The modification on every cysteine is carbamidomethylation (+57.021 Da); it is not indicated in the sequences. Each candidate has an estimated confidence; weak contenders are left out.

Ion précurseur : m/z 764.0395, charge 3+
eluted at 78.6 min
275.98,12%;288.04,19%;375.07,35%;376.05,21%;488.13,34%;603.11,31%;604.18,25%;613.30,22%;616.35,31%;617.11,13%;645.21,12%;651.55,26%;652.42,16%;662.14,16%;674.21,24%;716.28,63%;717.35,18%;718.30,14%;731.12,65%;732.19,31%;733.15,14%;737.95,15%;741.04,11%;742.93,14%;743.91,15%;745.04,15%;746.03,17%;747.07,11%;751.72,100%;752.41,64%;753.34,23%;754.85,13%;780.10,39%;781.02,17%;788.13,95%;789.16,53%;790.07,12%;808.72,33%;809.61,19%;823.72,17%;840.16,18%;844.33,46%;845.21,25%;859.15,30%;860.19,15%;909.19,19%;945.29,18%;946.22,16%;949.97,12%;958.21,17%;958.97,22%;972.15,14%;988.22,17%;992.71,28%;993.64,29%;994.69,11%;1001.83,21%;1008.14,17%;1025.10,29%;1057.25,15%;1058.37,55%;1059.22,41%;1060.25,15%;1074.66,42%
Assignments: {"y2": 288.04, "y4": 488.13, "y5": 603.11, "y6": 674.21, "y7": 731.12, "y8": 788.13, "y9": 859.15, "y10": 988.22, "y19 2+": 958.21, "y20 2+": 1008.14, "b2": 275.98, "b3": 375.07, "b11 2+": 616.35, "b13 2+": 716.28, "b15 2+": 780.10, "b16 2+": 808.72, "b17 2+": 844.33, "b19 2+": 945.29, "b20 2+": 1001.83, "b21 2+": 1058.37, "b9-NH3": 972.15, "b12 2+ or y13 2+": 651.55, "b14 2+ or y15 2+": 751.72, "y7 isotope": 732.19, "y9 isotope": 860.19}
Interpretation: FQVPGEMEAEIAEAGGADSLLR
Reliability: 0.99
Modifications: none
Mass error: +0.9 ppm

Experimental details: Proteins were cut into peptides with trypsin. Fragmented using CID. Fragments were measured at unit resolution, so match them within 0.5 m/z.